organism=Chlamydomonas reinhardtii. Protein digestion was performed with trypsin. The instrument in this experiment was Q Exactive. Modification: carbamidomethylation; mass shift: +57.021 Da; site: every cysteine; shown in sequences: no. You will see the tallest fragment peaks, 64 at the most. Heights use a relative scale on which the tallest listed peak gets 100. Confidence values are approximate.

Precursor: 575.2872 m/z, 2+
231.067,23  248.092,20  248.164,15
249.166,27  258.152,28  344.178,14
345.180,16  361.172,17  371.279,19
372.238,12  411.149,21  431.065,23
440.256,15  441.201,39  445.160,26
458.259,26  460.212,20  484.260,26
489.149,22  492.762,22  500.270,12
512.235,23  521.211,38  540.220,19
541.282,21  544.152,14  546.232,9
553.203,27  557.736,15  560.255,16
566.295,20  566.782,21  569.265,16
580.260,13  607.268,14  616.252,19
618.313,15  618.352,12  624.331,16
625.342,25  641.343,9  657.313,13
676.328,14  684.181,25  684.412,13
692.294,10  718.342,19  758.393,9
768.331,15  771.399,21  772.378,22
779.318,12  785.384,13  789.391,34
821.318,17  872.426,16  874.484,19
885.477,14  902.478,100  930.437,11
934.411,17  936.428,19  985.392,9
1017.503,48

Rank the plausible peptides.
SKELTTEIDN 0.95

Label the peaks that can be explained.
  248.092 y2+
  361.172 y3+
  345.180 b3+
  458.259 b4+
  789.391 b7+
  902.478 b8+
  1017.503 b9+
  440.256 b4-H2O+
  771.399 b7-H2O+
  772.378 b7-NH3+
  874.484 a8+
  566.782 precursor-NH3++
  344.178 int. ELT

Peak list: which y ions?
y2 and y3.

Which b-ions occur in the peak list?
b3, b4, b7, b8 and b9.